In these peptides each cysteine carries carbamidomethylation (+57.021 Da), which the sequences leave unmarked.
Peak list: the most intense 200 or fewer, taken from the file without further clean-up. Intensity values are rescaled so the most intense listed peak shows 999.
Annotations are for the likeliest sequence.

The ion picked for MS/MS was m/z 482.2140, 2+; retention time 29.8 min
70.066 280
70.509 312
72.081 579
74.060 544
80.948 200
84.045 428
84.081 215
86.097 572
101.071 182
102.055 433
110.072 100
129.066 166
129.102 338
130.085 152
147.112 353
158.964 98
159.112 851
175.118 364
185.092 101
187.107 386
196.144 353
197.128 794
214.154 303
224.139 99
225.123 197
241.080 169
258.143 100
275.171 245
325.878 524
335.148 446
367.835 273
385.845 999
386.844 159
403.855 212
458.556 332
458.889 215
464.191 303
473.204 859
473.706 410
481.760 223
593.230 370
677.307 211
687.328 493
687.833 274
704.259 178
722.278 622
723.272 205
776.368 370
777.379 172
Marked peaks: 175.12 y1 +R; 335.15 y2 +C; 464.19 y3 +E; 593.23 y4 +E; 722.28 y5 +E; 704.26 y5-H2O; 224.14 b2-H2O; 225.12 b2-NH3; 101.07 a1; 214.15 a2; 473.20 precursor-H2O^2; 84.05 E-H2O immonium; 86.10 L/I immonium; 102.06 E immonium; 473.71 precursor-H2O^2 M+1
Ranked matches: {"QLEEECR": 0.99}
Modified residues: only the fixed ones; Monoisotopic mass: 962.4127 Da; Cleavages seen: 5 of 6; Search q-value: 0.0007; Taxon: Homo sapiens

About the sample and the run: Sample species: Homo sapiens. Sample details: strain: MiaPaCa-2; material: cell lysate immunoprecipitate; genotype: GFP-NUPR1 overexpression; treatment: glucose starvation; time: 24 h; extract: anti-GFP immunoprecipitation (GFP-Trap). Proteolysis was carried out with trypsin. Instrument: Q Exactive Plus, HCD.